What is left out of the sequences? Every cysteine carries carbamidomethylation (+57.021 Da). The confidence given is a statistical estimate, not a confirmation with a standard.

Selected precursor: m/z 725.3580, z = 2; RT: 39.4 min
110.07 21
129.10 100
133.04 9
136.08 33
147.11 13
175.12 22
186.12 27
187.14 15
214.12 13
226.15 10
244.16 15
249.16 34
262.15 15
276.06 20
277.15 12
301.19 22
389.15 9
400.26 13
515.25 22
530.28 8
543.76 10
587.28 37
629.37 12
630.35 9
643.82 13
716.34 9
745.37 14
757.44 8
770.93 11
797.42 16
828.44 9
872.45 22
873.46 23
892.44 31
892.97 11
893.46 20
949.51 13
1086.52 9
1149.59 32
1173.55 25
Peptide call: YLSGHFDTEVGPK
Assignment confidence: high
Modifications: none; Calculated monoisotopic mass: 1448.6936 Da; Explained intensity: 58%; Bonds covered: 10 of 12; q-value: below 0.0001; Source protein: Enolase-phosphatase E1 (A0A7M7Q3N3); Species: Nasonia vitripennis; Order not fixed by the main ion series: D7-E9
Annotated peaks: 110.07 -> immonium H | 129.10 -> y1-18 | 136.08 -> immonium Y | 147.11 -> y1 | 226.15 -> y2-18 | 244.16 -> y2 | 249.16 -> a2 | 277.15 -> b2 | 301.19 -> y3 | 400.26 -> y4 | 515.25 -> y9^2 | 543.76 -> y10^2 | 587.28 -> y11^2 | 643.82 -> y12^2 | 716.34 -> parent-18^2 | 745.37 -> y7 | 892.44 -> y8 | 1086.52 -> y10 | 1173.55 -> y11

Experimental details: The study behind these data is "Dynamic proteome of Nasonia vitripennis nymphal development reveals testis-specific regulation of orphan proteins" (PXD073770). The sample analysed here came from Nasonia vitripennis. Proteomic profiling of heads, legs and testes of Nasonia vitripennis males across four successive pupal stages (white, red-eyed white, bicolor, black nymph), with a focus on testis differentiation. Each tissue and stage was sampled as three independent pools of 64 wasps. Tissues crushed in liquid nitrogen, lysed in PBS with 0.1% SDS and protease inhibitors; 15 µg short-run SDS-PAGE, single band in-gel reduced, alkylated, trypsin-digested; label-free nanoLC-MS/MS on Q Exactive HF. Digestion protease: trypsin. Measurements were performed with Q Exactive HF as the instrument.